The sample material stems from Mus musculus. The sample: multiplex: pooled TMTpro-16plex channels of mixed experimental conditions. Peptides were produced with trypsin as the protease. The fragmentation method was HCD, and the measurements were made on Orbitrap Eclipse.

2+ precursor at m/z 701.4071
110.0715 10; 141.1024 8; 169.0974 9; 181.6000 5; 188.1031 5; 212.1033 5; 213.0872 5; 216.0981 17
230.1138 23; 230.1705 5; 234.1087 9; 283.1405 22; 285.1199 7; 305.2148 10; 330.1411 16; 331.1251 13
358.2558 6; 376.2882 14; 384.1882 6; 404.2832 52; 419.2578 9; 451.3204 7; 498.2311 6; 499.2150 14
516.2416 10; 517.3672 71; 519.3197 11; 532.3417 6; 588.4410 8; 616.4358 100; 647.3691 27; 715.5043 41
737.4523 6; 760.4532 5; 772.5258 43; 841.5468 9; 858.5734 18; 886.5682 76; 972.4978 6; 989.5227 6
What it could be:
* [+304.2071]-VIVVGNPANTN (99%)
Precursor error: +3.4 ppm | Explained intensity: 78% | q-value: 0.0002 | Protein match: Malate dehydrogenase, cytoplasmic (Mdh1, P14152) | Protein positions: 126-136 | Observed mass: 1400.800 Da | Cleavage: one end was not made by the enzyme | Order not shown by the fragments: P7-N9, T10-N11
Assignments: 234.1087 (y2); 516.2416 (y5); 404.2832 (b1); 517.3672 (b2); 616.4358 (b3); 715.5043 (b4); 772.5258 (b5); 886.5682 (b6); 216.0981 (y2-H2O); 330.1411 (y3-H2O); 331.1251 (y3-NH3); 498.2311 (y5-H2O); 499.2150 (y5-NH3); 376.2882 (a1); 588.4410 (a3); 858.5734 (a6); 141.1024 (internal PA-CO); 169.0974 (internal PA); 212.1033 (internal NP); 283.1405 (internal NPA); 384.1882 (internal PANT); 305.2148 (intact tag)